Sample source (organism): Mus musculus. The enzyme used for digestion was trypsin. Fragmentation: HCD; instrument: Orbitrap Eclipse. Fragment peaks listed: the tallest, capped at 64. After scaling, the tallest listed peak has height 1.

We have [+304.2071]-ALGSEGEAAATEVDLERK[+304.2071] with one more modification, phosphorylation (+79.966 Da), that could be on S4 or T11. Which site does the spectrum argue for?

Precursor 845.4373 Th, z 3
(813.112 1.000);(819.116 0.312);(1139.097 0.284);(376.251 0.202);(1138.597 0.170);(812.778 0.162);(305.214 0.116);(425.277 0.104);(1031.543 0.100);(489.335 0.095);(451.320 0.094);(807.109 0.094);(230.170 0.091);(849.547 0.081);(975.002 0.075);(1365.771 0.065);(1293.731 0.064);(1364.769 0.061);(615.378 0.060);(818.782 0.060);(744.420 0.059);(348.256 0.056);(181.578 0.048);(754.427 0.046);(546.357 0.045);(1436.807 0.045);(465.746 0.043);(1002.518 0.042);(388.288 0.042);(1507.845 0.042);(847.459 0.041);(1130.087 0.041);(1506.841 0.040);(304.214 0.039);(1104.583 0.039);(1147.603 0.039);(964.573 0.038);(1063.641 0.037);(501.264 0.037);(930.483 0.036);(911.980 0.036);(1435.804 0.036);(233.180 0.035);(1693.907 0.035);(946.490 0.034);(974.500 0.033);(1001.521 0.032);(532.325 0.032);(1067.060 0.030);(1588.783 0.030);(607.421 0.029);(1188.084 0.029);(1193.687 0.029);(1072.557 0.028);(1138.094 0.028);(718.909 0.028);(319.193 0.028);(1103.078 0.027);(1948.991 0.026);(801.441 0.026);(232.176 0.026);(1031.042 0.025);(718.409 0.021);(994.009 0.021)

The fragment evidence, y8+ at 1293.731, y9+ at 1364.769 and y11+ at 1506.841, agrees with S4 but not with T11. Site = S4; peptide = [+304.2071]-ALGS[+79.9663]EGEAAATEVDLERK[+304.2071].

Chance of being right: 99%
Annotation: y2++ 304.214, whole tag 305.214, a1+ 348.256, b1+ 376.251, y4++ 425.277, y1+ 451.320, b2+ 489.335, y6++ 532.325, b3+ 546.357, y2+ 607.421, b4-H3PO4+ 615.378, y10++ 718.409, y10++ isotope 718.909, b5-H3PO4+ 744.420, b6-H3PO4+ 801.441, precursor-H3PO4+++ 812.778, y4+ 849.547, b7-H3PO4+ 930.483, y5+ 964.573, y16-H3PO4++ 974.500, y16-H3PO4++ isotope 975.002, b8-H3PO4+ 1001.521, y17-H3PO4++ 1031.042, y6+ 1063.641, b9-H3PO4+ 1072.557, y8+ 1293.731, y9+ 1364.769, y9+ isotope 1365.771, y10+ 1435.804, y10+ isotope 1436.807, y11+ 1506.841, y11+ isotope 1507.845